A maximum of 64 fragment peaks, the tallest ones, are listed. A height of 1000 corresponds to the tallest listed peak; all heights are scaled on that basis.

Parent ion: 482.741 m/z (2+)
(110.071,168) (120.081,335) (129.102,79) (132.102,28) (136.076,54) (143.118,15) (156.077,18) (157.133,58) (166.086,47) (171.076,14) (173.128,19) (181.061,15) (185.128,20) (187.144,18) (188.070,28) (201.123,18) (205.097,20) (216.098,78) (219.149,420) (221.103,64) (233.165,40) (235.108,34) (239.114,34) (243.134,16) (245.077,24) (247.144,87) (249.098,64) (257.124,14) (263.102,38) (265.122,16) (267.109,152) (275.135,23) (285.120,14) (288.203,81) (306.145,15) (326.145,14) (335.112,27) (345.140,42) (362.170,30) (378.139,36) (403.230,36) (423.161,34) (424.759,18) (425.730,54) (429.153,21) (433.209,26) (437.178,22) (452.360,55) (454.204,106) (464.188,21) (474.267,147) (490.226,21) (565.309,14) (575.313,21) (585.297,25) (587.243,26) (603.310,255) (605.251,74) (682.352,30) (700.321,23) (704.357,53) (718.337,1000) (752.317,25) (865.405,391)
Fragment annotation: 132.102 [y1 +L]; 288.203 [y2 +R]; 403.230 [y3 +D]; 474.267 [y4 +A]; 603.310 [y5 +E]; 718.337 [y6 +D]; 865.405 [y7 +F]; 433.209 [y7++]; 247.144 [b2 +VF]; 362.170 [b3 +D]; 585.297 [y5-H2O]; 700.321 [y6-H2O]; 219.149 [a2]; 235.108 [int FD-CO]; 245.077 [int DE]; 263.102 [int FD]; 120.081 [imm(F)]
Candidate: VFDEADRL
Estimated confidence: leaning
Close rivals: VFDEADRI - doubtful
Mass alone cannot separate the I and L versions.
Neutral mass: 963.467 Da

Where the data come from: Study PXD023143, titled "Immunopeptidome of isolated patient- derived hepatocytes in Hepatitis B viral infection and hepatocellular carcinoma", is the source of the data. In terms of species, the sample is from Homo sapiens. The sample: extract: HLA-I bound peptides (immunoprecipitation). The analysis was done without digesting the sample with a protease. Setup: Orbitrap Fusion Lumos, HCD.